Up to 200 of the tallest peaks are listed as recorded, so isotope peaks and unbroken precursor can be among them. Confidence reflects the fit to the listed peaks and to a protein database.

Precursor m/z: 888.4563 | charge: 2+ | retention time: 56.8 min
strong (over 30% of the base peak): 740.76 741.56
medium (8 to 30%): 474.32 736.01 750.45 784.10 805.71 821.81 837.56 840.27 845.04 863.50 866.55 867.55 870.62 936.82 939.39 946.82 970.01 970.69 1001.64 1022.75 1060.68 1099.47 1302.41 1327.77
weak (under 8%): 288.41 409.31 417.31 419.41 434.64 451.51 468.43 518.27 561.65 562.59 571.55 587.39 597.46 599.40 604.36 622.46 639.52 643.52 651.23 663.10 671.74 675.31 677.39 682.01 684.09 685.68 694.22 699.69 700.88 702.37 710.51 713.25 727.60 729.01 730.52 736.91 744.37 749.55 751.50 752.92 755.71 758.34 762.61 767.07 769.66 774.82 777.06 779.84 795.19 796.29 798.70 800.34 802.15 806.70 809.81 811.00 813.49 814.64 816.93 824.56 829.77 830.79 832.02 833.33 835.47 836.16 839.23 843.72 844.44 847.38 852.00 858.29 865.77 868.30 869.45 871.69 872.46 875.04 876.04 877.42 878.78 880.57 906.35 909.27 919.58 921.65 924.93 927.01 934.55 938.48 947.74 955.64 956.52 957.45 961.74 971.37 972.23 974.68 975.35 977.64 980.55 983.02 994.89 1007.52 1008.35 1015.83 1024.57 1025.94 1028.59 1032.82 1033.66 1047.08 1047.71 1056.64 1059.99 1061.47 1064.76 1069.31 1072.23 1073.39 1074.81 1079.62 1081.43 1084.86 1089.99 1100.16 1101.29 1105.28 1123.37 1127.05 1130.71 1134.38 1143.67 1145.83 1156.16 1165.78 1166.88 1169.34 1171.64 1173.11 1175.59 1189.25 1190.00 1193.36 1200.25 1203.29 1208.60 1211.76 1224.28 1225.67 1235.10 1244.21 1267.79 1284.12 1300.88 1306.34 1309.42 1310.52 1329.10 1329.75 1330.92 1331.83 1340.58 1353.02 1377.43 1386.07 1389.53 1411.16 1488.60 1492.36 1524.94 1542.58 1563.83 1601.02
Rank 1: VLADDYYVSYLWLR
Estimated confidence: good, 90%
Modifications: none
Formula: C86H122N18O23
Mass error: +2.8 ppm
Precursor neutral mass: 1774.898 Da
Annotation: y3 +WLR at 474.32, y4 +L at 587.39, y5 +Y at 750.45, y6 +S at 837.56, y8 +YV at 1099.47, b6 at 677.39, b7 +Y at 840.27, b8 +V at 939.39, b11 +SYL at 1302.41, b12 +W at 1488.60, y5 13C at 751.50

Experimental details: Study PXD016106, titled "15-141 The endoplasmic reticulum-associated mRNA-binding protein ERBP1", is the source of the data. The sample analysed here came from Trypanosoma brucei. The study characterises the Trypanosoma brucei ER-associated mRNA-binding protein ERBP1. Proteins co-purifying with TAP-tagged ERBP1 from bloodstream-form cells were identified by LC-MS in three independent experiments, with TAP-GFP cell lines as control. Recorded for this sample: material: bloodstream-form cells, affinity-purified protein complexes; extract: tandem affinity purification eluate. Peptides were generated by digestion with trypsin. These are CID spectra acquired on LTQ Orbitrap. The fragment scans are low resolution (about ±0.5 m/z).